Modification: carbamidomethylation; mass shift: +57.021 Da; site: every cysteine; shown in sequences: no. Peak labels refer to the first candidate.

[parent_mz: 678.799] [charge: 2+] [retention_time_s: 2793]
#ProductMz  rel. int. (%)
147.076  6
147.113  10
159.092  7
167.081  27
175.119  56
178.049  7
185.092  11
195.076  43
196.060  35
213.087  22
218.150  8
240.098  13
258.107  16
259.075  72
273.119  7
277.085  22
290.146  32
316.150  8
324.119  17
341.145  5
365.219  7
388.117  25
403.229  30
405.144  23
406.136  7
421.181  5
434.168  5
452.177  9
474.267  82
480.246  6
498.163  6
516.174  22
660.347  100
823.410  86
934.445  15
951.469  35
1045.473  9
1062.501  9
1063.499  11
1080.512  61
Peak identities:
159.092: immonium W
175.119: y1
213.087: b2-64
240.098: int(EQ-18)
258.107: int(EQ)
259.075: b2-18
273.119: y2-17
277.085: b2
290.146: y2
388.117: b3-18
403.229: y3
405.144: int(M[+15.9949]EQ)
474.267: y4
516.174: b4-18
660.347: y5
823.410: y6
934.445: y7-17
951.469: y7
1062.501: y8-18
1063.499: y8-18 13C
1080.512: y8
Putative peptide: EM[+15.9949]EQYWAIDR, 99%
PTMs: oxidation on M2
Elemental formula: C59H85N15O20S
Calculated mass: 1355.5816 Da
Intensity explained: 76%
Species: Mus musculus
Order not fixed by the main ion series: E1-M2

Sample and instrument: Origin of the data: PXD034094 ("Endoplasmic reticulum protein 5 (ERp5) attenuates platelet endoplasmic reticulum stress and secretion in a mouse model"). The sample originates from Mus musculus. Sample conditions: genotype: wild type; material: platelet releasate; treatment: thrombin 0.5 U/ml; time: 5 min; sex: male. Cleavage enzyme: trypsin. Acquired on Q Exactive HF with HCD.